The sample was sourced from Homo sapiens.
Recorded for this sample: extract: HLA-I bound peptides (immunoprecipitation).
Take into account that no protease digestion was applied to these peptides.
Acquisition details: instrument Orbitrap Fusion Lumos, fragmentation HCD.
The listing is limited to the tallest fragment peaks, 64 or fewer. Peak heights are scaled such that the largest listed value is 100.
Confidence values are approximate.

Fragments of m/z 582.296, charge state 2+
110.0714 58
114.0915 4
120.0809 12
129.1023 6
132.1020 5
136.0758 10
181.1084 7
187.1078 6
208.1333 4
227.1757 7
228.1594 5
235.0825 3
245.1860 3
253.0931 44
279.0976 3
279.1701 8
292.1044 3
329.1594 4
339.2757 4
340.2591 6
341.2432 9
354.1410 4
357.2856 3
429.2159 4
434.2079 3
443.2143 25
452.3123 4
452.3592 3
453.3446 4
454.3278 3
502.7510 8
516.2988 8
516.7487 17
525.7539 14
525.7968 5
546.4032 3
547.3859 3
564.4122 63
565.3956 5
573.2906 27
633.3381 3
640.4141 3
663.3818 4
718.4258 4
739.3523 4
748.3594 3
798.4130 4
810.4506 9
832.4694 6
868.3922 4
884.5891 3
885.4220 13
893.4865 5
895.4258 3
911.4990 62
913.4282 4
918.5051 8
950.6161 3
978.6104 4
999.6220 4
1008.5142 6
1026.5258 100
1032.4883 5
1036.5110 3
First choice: HDTFRVEFL [very strong]
Mods: none
Chemical formula: C54H78N14O15
Backbone bonds with an ion: 7 of 8
Precursor neutral mass: 1162.577 Da
Residues the ladder does not order: V6-E7
Matched peaks:
  132.1020 y1 +L
  279.1701 y2 +F
  663.3818 y5 +RVE
  810.4506 y6 +F
  911.4990 y7 +T
  1026.5258 y8 +D
  253.0931 b2 +HD
  354.1410 b3 +T
  329.1594 b5^2 +FR
  885.4220 b7 +VE
  443.2143 b7^2
  1032.4883 b8 +F
  516.7487 b8^2
  114.0915 y1-18
  893.4865 y7-18
  1008.5142 y8-18
  235.0825 b2-18
  739.3523 b6-17
  868.3922 b7-17
  434.2079 b7-18^2
  573.2906 precursor-18^2
  110.0714 Imm-H
  120.0809 Imm-F